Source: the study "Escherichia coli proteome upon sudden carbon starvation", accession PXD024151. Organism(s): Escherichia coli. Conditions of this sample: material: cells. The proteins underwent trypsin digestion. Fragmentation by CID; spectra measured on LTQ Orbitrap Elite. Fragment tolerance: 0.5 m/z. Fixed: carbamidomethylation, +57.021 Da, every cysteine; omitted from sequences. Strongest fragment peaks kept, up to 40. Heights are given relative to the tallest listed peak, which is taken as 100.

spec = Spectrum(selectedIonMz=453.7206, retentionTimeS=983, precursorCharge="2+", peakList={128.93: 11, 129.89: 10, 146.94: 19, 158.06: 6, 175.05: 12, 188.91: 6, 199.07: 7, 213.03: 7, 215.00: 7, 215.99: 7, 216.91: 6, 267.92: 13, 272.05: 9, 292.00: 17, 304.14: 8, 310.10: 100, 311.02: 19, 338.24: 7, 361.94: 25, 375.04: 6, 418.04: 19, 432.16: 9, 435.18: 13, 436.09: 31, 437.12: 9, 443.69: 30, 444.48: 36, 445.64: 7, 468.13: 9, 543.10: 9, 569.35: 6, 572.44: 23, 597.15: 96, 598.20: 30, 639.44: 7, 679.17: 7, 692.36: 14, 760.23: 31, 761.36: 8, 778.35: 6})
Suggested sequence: [Gln->pyro-Glu]-QREAEYK
Confidence: highly likely, 95%
Mods: cyclisation to pyroglutamate on the N-terminus | Chemical formula: C39H59N11O14 | Monoisotopic mass: 905.4243 Da | Precursor mass error: +2.6 ppm | Cleavages seen: 4 of 6 | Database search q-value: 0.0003
Interpreted peaks:
y1	146.94
y2	310.10
b2	267.92
b4	468.13
b5	597.15
b6	760.23
y1-H2O	128.93
y2-H2O	292.00
y6-NH3	778.35
prec-H2O++	444.48
b5 13C	598.20
b6 13C	761.36